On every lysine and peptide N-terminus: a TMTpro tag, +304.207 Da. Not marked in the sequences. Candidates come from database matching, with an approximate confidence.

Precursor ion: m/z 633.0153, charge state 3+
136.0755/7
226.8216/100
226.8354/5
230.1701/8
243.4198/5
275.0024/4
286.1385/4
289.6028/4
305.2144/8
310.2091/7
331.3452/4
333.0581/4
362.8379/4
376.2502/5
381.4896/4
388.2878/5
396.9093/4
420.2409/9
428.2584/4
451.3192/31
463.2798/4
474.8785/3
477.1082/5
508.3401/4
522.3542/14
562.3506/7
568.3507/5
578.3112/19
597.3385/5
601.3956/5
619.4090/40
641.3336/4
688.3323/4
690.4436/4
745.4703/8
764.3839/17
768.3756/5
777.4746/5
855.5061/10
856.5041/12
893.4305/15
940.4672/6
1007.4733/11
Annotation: y1 +K 451.32; y2 +A 522.35; y3 +P 619.41; y3^2 310.21; y4 +A 690.44; y5 +S 777.47; b3 +GSE 578.31; b4 +W 764.38; b5 +E 893.43; b6 +N 1007.47; y3-H2O 601.40; whole tag 305.21
Likeliest peptide: GSEWENLSAPAK, 99%
PTMs: only the fixed ones; Calculated mass: 1896.0238 Da; Error: +0.1 ppm; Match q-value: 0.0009

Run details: The proteins underwent trypsin digestion. Source instrument: Orbitrap Fusion Lumos.